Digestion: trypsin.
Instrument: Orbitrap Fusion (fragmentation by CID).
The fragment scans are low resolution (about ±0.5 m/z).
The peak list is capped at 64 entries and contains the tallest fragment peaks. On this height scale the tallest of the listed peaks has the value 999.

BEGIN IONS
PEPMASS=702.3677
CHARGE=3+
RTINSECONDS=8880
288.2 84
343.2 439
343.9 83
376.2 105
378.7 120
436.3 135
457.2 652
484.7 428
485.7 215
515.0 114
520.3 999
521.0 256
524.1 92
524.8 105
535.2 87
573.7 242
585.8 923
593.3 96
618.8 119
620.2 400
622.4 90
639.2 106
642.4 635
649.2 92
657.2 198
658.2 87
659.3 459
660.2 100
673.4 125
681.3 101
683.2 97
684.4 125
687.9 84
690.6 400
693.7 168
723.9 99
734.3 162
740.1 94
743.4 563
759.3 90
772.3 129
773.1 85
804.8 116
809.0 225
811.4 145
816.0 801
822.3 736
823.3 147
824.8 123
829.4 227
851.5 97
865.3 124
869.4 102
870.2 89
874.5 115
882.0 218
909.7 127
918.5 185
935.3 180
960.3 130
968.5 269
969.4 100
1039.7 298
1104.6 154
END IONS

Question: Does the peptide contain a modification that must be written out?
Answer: Yes (a TMT 6/10/11-plex tag on the N-terminus).

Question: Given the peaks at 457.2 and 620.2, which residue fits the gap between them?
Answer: The two peaks differ by 163.0; this matches tyrosine (Y), residue mass 163.1.

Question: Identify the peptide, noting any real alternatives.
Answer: [+229.1629]-DGASVPLVAMLDSYNPAR
How sure: confident

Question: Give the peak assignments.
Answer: 343.2 [y(3) +PAR]; 457.2 [y(4) +N]; 620.2 [y(5) +Y]; 822.3 [y(7) +DS]; 935.3 [y(8) +L]; 618.8 [y(11)²⁺ +VAM]; 723.9 [y(13)²⁺ +PL]; 659.3 [b(5)]; 869.4 [b(7) +PL]; 968.5 [b(8) +V]; 484.7 [b(8)²⁺]; 520.3 [b(9)²⁺ +A]; 585.8 [b(10)²⁺ +M]; 642.4 [b(11)²⁺ +L]; 743.4 [b(13)²⁺ +DS]; 824.8 [b(14)²⁺ +Y]; 882.0 [b(15)²⁺ +N]; 816.0 [b(14)-H2O²⁺]; 660.2 [b(5) iso1]; 823.3 [y(7) iso1]; 969.4 [b(8) iso1]

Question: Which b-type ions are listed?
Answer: b5, b7, b8, b9, b10, b11, b13, b14 and b15.